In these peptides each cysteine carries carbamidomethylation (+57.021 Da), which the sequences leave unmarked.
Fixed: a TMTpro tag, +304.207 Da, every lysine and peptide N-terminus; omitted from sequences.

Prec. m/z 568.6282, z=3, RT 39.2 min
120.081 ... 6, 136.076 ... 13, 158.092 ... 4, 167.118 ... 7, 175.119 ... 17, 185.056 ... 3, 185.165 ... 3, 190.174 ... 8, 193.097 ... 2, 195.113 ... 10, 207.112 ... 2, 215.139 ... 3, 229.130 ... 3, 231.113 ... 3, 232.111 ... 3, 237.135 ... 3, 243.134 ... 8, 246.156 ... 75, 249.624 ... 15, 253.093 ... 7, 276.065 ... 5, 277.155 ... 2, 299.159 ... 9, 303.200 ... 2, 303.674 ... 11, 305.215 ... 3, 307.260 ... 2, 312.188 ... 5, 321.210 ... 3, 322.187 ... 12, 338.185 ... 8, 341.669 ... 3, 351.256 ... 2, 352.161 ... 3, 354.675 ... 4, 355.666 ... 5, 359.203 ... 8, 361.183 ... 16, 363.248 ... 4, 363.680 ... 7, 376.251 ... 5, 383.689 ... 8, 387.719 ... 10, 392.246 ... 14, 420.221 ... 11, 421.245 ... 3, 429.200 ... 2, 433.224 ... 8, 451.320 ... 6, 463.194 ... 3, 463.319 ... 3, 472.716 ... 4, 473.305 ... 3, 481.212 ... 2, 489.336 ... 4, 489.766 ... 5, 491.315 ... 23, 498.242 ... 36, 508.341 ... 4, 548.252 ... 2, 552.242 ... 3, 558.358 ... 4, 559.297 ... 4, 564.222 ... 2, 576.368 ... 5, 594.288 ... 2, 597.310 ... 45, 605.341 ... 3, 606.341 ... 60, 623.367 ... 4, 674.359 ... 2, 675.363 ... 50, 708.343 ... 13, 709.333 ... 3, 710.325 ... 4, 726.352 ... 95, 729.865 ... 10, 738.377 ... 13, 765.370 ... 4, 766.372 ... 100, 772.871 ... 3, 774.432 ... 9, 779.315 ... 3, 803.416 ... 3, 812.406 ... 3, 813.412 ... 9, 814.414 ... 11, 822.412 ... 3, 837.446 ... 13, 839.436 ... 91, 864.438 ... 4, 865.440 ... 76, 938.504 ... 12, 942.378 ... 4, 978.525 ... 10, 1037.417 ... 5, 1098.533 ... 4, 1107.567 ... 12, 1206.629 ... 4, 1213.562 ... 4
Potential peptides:
1) SVDCVIEVHDAR (firm)
Molecular formula: C65[13C]7H119N19[15N]2O24S; Error: -0.3 ppm; Backbone bonds with an ion: 11 of 11; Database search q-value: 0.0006; Taxon: Mus musculus; Precursor neutral mass: 1702.863 Da; Order not fixed by the main ion series: none
Explained peaks:
mz,ion
175.119,y1
246.156,y2
361.183,y3
498.242,y4
249.624,y4²⁺
597.310,y5
299.159,y5²⁺
726.352,y6
363.680,y6²⁺
839.436,y7
420.221,y7²⁺
938.504,y8
1098.533,y9
1213.562,y10
392.246,b1
491.315,b2
606.341,b3
766.372,b4
865.440,b5
978.525,b6
1107.567,b7
1206.629,b8
729.865,b10²⁺
158.092,y1-NH3
229.130,y2-NH3
481.212,y4-NH3
708.343,y6-H2O
354.675,y6-H2O²⁺
822.412,y7-NH3
473.305,b2-H2O
463.319,a2
738.377,a4
837.446,a5
215.139,int IE-CO
237.135,int VH
243.134,int IE
253.093,int HD
276.065,int DC
352.161,int VHD
305.215,cleaved tag

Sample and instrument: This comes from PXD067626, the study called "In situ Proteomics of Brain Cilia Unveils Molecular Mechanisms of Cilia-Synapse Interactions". Species sampled: Mus musculus. Sample details: extract: streptavidin-enriched biotinylated proteins; fraction: fraction 3. Digest: trypsin. Fragmentation was done with HCD.